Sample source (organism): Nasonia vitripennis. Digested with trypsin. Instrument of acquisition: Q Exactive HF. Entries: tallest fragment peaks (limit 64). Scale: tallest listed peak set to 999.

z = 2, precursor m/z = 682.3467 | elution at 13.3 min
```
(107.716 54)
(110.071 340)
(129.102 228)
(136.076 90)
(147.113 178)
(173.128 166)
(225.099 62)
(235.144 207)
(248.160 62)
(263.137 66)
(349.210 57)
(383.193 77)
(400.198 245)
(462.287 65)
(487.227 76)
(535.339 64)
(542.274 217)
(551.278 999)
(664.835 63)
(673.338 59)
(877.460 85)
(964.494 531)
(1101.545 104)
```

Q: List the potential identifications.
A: YVHSDGKDLTTK
ID confidence: 99%
Other possibilities: -

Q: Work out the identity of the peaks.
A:
- 110.07: Imm-H
- 129.10: y1-H2O
- 136.08: Imm-Y
- 147.11: y1
- 225.10: int HS
- 235.14: a2
- 248.16: y2
- 263.14: b2
- 349.21: y3
- 400.20: b3
- 462.29: y4
- 487.23: b4
- 542.27: y10-H2O++
- 551.28: y10++
- 673.34: prec-H2O++
- 877.46: y8
- 964.49: y9
- 1101.55: y10

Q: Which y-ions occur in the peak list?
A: y1, y2, y3, y4, y8, y9 and y10.

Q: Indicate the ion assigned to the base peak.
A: mz=551.278; ion=y10++; description=the last 10 residues (HSDGKDLTTK), charge 2+